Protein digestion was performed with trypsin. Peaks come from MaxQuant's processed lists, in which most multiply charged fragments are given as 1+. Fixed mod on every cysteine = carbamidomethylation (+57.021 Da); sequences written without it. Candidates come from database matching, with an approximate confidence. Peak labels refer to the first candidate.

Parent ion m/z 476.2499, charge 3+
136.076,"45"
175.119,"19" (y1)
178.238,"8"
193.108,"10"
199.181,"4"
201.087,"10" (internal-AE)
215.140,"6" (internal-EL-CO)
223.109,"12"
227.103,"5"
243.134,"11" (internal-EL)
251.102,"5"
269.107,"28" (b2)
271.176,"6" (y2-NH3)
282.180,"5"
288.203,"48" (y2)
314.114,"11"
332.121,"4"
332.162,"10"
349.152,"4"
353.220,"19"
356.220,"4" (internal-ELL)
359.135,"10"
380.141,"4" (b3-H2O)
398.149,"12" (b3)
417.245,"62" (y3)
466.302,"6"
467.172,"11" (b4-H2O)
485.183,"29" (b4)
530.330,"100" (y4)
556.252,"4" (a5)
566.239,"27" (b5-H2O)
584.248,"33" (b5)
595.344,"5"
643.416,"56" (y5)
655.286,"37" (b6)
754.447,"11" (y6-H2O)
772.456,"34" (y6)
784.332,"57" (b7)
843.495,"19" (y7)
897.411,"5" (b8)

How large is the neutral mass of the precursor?
Subtract 1.00728 from the m/z and multiply the result by 3: 1425.728 Da.

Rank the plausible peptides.
HMESVAELLELR
Confidence: secure
Alternative assignments: none found

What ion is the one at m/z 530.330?
The peak at m/z 530.330 comes from y4, that is, the last 4 residues (LELR), charge 1+.